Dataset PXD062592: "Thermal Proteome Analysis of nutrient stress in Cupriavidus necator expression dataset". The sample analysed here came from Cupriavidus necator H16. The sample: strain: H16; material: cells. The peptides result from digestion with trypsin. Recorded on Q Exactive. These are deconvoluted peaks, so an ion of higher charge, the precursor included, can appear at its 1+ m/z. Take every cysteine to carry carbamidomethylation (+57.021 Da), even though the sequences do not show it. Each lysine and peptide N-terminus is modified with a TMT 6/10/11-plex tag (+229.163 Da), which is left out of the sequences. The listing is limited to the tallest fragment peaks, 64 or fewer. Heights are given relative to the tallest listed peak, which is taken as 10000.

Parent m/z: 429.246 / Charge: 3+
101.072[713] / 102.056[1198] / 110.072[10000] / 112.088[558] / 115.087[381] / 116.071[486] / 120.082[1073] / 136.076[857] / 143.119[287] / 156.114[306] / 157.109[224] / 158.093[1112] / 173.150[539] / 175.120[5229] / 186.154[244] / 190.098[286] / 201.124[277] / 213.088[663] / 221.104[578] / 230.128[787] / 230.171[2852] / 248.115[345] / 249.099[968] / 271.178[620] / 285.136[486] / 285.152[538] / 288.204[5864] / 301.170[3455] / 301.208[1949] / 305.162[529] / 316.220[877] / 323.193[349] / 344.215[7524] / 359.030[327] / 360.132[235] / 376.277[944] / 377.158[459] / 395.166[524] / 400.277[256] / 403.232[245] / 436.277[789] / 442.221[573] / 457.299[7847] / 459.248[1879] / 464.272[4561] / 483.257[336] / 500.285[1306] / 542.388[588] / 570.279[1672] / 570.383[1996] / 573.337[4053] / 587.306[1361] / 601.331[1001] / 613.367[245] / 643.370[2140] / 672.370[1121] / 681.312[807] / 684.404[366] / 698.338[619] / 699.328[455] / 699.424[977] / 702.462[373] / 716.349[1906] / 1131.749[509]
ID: NLIEQHFR, high, 99%
Mods: only the fixed ones
Theoretical neutral mass: 1284.7142 Da
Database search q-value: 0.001
From protein: Glutamate synthase [NADPH] large chain (gltB1, Q0K672)
Order not fixed by the main ion series: H6-F7
Peak labels: 101.072 [imm(Q)]; 102.056 [imm(E)]; 110.072 [imm(H)]; 112.088 [imm(R-NH3)]; 120.082 [imm(F)]; 157.109 [y1-H2O]; 158.093 [y1-NH3]; 175.120 [y1]; 230.128 [y3++]; 230.171 [tag ion]; 285.136 [int. HF]; 305.162 [y2-NH3]; 316.220 [a1]; 344.215 [b1]; 377.158 [int. EQH-H2O]; 395.166 [int. EQH]; 442.221 [y3-NH3]; 457.299 [b2]; 459.248 [y3]; 542.388 [a3]; 570.279 [y4-NH3]; 570.383 [b3]; 587.306 [y4]; 643.370 [parent++]; 698.338 [y5-H2O]; 699.328 [y5-NH3]; 699.424 [b4]; 716.349 [y5]